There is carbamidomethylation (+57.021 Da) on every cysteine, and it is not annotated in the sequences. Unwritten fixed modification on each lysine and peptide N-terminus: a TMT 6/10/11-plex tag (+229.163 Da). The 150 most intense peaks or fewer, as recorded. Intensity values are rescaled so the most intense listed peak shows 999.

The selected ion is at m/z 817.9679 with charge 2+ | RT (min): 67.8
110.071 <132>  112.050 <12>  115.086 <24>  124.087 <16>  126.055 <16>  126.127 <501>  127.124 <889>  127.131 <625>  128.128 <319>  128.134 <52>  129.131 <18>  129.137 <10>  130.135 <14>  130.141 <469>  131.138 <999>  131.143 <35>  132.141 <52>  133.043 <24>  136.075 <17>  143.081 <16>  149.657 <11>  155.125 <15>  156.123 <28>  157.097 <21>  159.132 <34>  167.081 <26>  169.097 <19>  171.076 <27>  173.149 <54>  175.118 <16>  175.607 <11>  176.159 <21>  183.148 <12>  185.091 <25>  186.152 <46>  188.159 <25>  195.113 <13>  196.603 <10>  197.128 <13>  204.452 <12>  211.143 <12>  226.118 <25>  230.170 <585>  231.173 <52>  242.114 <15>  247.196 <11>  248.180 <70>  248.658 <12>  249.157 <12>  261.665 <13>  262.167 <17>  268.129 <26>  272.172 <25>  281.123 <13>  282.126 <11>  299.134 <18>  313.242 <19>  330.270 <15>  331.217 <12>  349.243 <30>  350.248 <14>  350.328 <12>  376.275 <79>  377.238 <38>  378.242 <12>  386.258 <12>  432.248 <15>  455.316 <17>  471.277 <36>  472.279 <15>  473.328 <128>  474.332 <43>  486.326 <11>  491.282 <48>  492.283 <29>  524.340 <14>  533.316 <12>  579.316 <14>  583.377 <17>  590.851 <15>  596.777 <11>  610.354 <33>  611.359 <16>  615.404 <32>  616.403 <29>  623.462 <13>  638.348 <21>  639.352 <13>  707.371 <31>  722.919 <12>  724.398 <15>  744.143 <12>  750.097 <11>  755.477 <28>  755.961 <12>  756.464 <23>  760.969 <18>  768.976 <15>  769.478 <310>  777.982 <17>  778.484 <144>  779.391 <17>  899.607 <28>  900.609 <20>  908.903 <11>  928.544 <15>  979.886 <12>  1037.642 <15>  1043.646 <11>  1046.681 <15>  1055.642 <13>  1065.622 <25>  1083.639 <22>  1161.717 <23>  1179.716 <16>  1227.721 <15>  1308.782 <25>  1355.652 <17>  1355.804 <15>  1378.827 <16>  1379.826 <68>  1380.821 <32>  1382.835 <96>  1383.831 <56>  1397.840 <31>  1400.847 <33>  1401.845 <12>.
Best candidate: FNFS[+79.9663]KPK (0.90)
PTMs: phosphorylation on S4
Formula: C66[13C]12H123N13[15N]3O19P
Calculated mass: 1633.9202 Da
Intensity explained: 68%
Bond coverage: 5 of 6
Protein's organism: Homo sapiens
Measured neutral mass: 1633.921 Da
Fragment assignments: y1 (376.275); y2 (473.328); b1 (377.238); b2 (491.282); b3 (638.348); y2-H2O (455.316); y4-H3PO4 (899.607); y5-H3PO4 (1046.681); b4-H3PO4 (707.371); a1 (349.243); a3 (610.354); prec-H3PO4^2+ (768.976); cleaved tag (230.170); tag reporter (126.127); tag reporter (127.124); tag reporter (127.131); tag reporter (128.128); tag reporter (128.134); tag reporter (129.131); tag reporter (129.137); tag reporter (130.135); tag reporter (130.141); tag reporter (131.138); tag reporter (131.143); tag reporter iso1 (132.141); cleaved tag iso1 (231.173); a1 iso1 (350.248); b1 iso1 (378.242); y2 iso1 (474.332); b2 iso1 (492.283); a3 iso1 (611.359); b3 iso1 (639.352); y4-H3PO4 iso1 (900.609)

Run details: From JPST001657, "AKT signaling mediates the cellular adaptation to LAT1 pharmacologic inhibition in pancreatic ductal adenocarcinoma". Taxon: Homo sapiens. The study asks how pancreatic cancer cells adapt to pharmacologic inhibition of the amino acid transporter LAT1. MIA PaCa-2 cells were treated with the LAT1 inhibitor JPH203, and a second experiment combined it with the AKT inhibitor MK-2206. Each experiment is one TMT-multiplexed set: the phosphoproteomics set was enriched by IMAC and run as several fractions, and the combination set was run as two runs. The protease used was trypsin. Mass spectrometer used: Q Exactive.